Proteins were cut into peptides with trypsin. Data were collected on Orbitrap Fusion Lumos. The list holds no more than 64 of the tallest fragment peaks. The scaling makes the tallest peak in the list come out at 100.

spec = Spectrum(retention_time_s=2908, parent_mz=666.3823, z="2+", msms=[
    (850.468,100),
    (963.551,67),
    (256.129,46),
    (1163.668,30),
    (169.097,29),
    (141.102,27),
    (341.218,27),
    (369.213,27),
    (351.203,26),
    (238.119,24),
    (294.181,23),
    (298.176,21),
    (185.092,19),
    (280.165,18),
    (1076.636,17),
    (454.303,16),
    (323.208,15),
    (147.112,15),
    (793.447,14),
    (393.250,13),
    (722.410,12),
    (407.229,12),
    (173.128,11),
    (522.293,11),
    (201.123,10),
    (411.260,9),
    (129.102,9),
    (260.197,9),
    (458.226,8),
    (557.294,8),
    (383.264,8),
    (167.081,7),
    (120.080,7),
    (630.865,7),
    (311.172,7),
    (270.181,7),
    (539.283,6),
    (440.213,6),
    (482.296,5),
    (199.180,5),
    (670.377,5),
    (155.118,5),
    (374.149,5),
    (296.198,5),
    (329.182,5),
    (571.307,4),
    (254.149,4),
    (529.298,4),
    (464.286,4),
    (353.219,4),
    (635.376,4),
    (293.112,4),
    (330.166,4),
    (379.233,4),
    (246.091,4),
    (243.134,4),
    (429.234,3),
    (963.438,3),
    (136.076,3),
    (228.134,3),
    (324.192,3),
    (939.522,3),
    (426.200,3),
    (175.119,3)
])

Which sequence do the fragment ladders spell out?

Precursor m/z = 666.3823, charge = 2+, neutral mass = 1330.750 Da.

From a start of water plus a proton (19.018), the y ions read from the C-terminal end:
y1 147.112: +128.094 = K
y2 294.181: +147.069 = F
y3 393.250: +99.069 = V
y4 522.293: +129.043 = E
y5 635.376: +113.083 = L/I
y6 722.410: +87.034 = S
y7 793.447: +71.037 = A
y8 850.468: +57.021 = G
y9 963.551: +113.083 = L/I
y10 1076.636: +113.085 = L/I
y11 1163.668: +87.032 = S
From: last y ion; to: whole peptide (MH+); difference: 168.09 = a gap (could be A + P, in either order)

Starting from a proton (1.007), the b series reads from the N-terminus:
b2 169.097: +168.090 = a gap (could be A + P, in either order)
b3 256.129: +87.032 = S
b4 369.213: +113.084 = L/I
b5 482.296: +113.083 = L/I
b 939.522: +457.226 = an open gap
From the last b ion to the whole peptide (MH+, less water): 374.22 = an open gap

These steps get as far as <gap 168.090>SLLGASLEVFK, leaving the gaps open. Mass does not tell L from I, so L stands for either.

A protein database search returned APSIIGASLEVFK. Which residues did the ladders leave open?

168.090 = AP (calculated 168.090)
Its calculated mass is 1330.750 Da, and the precursor gives 1330.750.

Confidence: high, 99%
Assigned peaks: 120.080: imm F | 129.102: y1-H2O | 141.102: a2 | 147.112: y1 | 167.081: PS-H2O internal | 169.097: b2 | 173.128: SI-CO internal | 185.092: PS internal | 201.123: SI internal | 228.134: a3 | 238.119: b3-H2O | 243.134: LE internal | 256.129: b3 | 280.165: PSI-H2O internal | 294.181: y2 | 298.176: PSI internal | 329.182: IGAS internal | 330.166: SLE internal | 341.218: a4 | 351.203: b4-H2O | 369.213: b4 | 393.250: y3 | 411.260: PSII internal | 429.234: SLEV internal | 454.303: a5 | 464.286: b5-H2O | 482.296: b5 | 522.293: y4 | 630.865: y12^2 | 635.376: y5 | 722.410: y6 | 793.447: y7 | 850.468: y8 | 939.522: b10 | 963.551: y9 | 1076.636: y10 | 1163.668: y11